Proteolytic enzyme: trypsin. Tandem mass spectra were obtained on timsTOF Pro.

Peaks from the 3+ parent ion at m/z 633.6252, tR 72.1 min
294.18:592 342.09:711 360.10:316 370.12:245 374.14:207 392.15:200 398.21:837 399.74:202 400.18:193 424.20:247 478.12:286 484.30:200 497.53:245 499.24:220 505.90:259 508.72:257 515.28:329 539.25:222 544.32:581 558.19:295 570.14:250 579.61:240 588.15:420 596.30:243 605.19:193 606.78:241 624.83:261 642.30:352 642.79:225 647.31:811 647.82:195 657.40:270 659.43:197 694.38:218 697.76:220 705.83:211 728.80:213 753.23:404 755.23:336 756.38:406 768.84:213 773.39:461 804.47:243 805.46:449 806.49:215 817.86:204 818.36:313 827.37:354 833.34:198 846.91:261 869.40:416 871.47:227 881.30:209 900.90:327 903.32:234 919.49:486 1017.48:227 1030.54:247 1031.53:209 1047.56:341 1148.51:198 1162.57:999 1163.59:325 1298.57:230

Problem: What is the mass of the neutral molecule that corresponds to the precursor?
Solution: Evaluating 3 × (m/z − 1.00728) gives 1897.854 Da.

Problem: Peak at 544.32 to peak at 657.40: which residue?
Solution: With a residue mass of 113.08, leucine or isoleucine (L/I) matches the gap of 113.08.

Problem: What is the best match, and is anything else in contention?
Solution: VFEDDMDQDFLHLFK
Match confidence: fairly high
Competing matches: nothing close

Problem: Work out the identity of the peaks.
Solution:
mz,ion
294.18,y2
544.32,y4
657.40,y5
804.47,y6
919.49,y7
1047.56,y8
1162.57,y9
647.31,y10++
1030.54,y8-NH3
515.28,y8-H2O++
817.86,y13-H2O++
818.36,y13-NH3++
342.09,internal EDD-H2O
360.10,internal EDD

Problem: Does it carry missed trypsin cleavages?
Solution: None present.